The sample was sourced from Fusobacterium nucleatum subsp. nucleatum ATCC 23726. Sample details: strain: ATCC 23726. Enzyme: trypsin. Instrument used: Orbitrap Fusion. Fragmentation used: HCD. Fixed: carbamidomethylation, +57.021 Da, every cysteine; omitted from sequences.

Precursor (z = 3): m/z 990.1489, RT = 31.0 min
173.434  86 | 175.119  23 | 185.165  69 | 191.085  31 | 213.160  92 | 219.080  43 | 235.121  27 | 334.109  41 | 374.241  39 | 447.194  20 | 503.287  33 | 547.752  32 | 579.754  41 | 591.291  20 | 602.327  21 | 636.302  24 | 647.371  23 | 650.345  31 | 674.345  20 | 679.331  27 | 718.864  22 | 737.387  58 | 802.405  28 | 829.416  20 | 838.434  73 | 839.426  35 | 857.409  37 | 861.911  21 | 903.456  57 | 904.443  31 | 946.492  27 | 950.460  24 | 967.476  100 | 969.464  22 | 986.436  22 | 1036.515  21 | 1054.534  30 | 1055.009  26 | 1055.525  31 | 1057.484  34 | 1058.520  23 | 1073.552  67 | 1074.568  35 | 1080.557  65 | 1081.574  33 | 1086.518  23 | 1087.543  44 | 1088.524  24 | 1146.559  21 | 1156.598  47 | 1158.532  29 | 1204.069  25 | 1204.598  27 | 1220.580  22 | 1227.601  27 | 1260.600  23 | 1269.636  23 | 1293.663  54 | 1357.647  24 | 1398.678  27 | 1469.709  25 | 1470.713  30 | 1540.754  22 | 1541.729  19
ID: VLVTPHVGSYTDEAASNM(ox)IETSFENLK, probability 0.99
Modifications: oxidation on M18
Error: +2.6 ppm
Matched intensity: 35%
Bonds covered: 13 of 26
Species: Fusobacterium nucleatum
Observed mass: 2967.425 Da
Order taken from the database: V1-L2, V3-D12, S16-N17, N25-K27
Peak assignments:
173.434  86 <?> | 175.119  23 <?> | 185.165  69 <a2> | 191.085  31 <?> | 213.160  92 <b2> | 219.080  43 <?> | 235.121  27 <?> | 334.109  41 <?> | 374.241  39 <y3> | 447.194  20 <?> | 503.287  33 <y4> | 547.752  32 <?> | 579.754  41 <?> | 591.291  20 <?> | 602.327  21 <?> | 636.302  24 <?> | 647.371  23 <?> | 650.345  31 <y5> | 674.345  20 <?> | 679.331  27 <?> | 718.864  22 <?> | 737.387  58 <y6> | 802.405  28 <?> | 829.416  20 <?> | 838.434  73 <y7> | 839.426  35 <?> | 857.409  37 <?> | 861.911  21 <?> | 903.456  57 <?> | 904.443  31 <?> | 946.492  27 <?> | 950.460  24 <y8-NH3> | 967.476  100 <y8> | 969.464  22 <?> | 986.436  22 <?> | 1036.515  21 <?> | 1054.534  30 <?> | 1055.009  26 <?> | 1055.525  31 <?> | 1057.484  34 <b20-NH3(2+)> | 1058.520  23 <?> | 1073.552  67 <?> | 1074.568  35 <?> | 1080.557  65 <y9> | 1081.574  33 <?> | 1086.518  23 <?> | 1087.543  44 <?> | 1088.524  24 <?> | 1146.559  21 <?> | 1156.598  47 <?> | 1158.532  29 <?> | 1204.069  25 <?> | 1204.598  27 <?> | 1220.580  22 <?> | 1227.601  27 <y10> | 1260.600  23 <?> | 1269.636  23 <b12> | 1293.663  54 <?> | 1357.647  24 <?> | 1398.678  27 <b13> | 1469.709  25 <b14> | 1470.713  30 <b14 iso1> | 1540.754  22 <b15> | 1541.729  19 <?>